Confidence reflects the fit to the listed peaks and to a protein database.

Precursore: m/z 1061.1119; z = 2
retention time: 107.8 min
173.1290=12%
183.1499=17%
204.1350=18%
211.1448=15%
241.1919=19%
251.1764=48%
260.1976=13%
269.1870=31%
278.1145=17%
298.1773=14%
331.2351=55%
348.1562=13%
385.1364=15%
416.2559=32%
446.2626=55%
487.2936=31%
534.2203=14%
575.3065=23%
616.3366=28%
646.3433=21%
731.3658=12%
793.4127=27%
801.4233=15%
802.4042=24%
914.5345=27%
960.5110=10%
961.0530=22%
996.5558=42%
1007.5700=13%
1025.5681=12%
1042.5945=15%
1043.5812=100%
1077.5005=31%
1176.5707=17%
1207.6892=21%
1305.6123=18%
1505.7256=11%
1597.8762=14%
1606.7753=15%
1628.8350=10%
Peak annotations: 487.2936 -> y5-H2O; 914.5345 -> y9; 961.0530 -> y18++; 1207.6892 -> b11; 204.1350 -> y2; 1042.5945 -> y10; 1597.8762 -> y15; 298.1773 -> b3; 1025.5681 -> y10-NH3; 173.1290 -> a2
Match: SLPILGFTHLQPAQLTTVGK 90%
Elemental formula: C98H161N25O27 | Matched intensity: 20% | Order not fixed by the main ion series: S1-L2, G6-L10, P12-V18, G19-K20

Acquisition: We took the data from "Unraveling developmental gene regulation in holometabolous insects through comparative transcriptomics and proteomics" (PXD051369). The sample is from Bombyx mori. The sample: material: whole animal; time: pupa, day 3 post-pupation; stage: pupa. Protease used: trypsin. Peptides were fragmented with HCD and the spectra were recorded on Orbitrap Exploris 480.